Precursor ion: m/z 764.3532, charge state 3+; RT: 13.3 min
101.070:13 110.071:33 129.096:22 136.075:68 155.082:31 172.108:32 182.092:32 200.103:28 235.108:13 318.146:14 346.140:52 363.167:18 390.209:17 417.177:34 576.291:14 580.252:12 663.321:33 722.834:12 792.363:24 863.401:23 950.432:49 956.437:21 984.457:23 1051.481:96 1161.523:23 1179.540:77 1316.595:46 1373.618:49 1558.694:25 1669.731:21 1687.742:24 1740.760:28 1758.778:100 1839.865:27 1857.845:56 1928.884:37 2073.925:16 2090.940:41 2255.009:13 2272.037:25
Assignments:
y4	390.209
y5 +W	576.291
y6 +S	663.321
y7 +E	792.363
y8 +A	863.401
y9 +S	950.432
y10 +T	1051.481
y11 +Q	1179.540
y12 +H	1316.595
y13 +G	1373.618
y14 2+ +A	722.834
y15 +N	1558.694
y16 +E	1687.742
y17 +A	1758.778
y18 +V	1857.845
y19 +A	1928.884
b2 +QA	200.103
b3 +Y	363.167
y11-H2O	1161.523
y16-H2O	1669.731
y17-H2O	1740.760
y19-NH3 2+	956.437
y20-H2O	2073.925
b2-H2O	182.092
b3-NH3	346.140
b4-NH3	417.177
a1	101.070
a2	172.108
internal-AY	235.108
immonium H	110.071
immonium Y	136.075
Proposed peptides:
- QAYAVAENAGHQTSAESWGTGR [near certain]
Modified residues: none
Molecular formula: C96H143N31O35
Calculated mass: 2290.0363 Da
Precursor error: +0.6 ppm
Matched intensity: 84%
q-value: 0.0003
Precursor neutral mass: 2290.038 Da
Order taken from the database: Q1-A2, G19-R22

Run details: enzyme=trypsin.